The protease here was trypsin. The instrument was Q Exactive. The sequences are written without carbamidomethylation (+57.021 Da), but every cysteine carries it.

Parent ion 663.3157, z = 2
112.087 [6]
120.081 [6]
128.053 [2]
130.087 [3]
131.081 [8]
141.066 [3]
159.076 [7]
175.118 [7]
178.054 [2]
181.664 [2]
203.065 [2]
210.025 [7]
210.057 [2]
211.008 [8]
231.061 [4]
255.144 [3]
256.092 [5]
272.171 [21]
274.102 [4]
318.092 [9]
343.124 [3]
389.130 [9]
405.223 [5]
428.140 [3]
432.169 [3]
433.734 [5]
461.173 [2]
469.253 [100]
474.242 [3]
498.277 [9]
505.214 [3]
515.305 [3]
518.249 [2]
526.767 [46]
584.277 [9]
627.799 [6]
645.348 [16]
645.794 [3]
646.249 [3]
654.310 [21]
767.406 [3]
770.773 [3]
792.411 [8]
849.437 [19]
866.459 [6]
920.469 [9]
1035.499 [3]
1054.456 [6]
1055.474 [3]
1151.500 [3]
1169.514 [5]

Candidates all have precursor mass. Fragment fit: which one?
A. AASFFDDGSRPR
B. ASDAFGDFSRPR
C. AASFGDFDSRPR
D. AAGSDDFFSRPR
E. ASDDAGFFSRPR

Option E.

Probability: 99%
Peaks accounted for:
- 175.118: y_1
- 272.171: y_2
- 515.305: y_4
- 405.223: y_6²⁺
- 866.459: y_7
- 433.734: y_7²⁺
- 469.253: y_8²⁺
- 526.767: y_9²⁺
- 584.277: y_10²⁺
- 627.799: y_11²⁺
- 159.076: b_2
- 274.102: b_3
- 389.130: b_4
- 1054.456: b_10
- 1151.500: b_11
- 255.144: y_2-NH3
- 498.277: y_4-NH3
- 645.348: y_5-NH3
- 792.411: y_6-NH3
- 849.437: y_7-NH3
- 920.469: y_8-NH3
- 1035.499: y_9-NH3
- 518.249: y_9-NH3²⁺
- 141.066: b_2-H2O
- 256.092: b_3-H2O
- 646.249: b_7-H2O
- 131.081: a_2
- 654.310: p-H2O²⁺
- 203.065: int SD
- 231.061: int DD
- 318.092: int SDD
- 112.087: immonium R-NH3
- 120.081: immonium F